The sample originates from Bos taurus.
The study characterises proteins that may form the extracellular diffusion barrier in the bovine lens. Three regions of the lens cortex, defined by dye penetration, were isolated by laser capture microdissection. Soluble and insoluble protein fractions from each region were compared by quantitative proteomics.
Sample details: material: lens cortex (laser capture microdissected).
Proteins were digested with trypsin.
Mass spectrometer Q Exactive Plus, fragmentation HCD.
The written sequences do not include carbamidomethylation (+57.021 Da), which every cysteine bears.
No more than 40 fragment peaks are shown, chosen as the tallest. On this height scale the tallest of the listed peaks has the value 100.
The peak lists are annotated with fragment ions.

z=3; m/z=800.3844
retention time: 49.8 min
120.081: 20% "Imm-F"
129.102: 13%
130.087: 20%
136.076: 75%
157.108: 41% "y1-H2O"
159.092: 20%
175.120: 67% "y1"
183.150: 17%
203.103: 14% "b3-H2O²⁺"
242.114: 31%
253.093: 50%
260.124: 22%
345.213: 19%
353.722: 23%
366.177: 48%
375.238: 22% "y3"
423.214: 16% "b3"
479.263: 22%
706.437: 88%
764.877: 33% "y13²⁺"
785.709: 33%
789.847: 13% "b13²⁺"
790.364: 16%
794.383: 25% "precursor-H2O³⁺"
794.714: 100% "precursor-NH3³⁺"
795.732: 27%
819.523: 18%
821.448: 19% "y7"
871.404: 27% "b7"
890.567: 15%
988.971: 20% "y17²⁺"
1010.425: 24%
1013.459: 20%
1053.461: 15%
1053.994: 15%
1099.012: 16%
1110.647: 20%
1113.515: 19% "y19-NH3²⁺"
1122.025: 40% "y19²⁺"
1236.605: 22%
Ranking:
- RHEFTAECPSVLELGFETVR with a sodium ion in place of a proton (+21.982 Da); the site is not settled: 0.40
Measured neutral mass: 2398.131 Da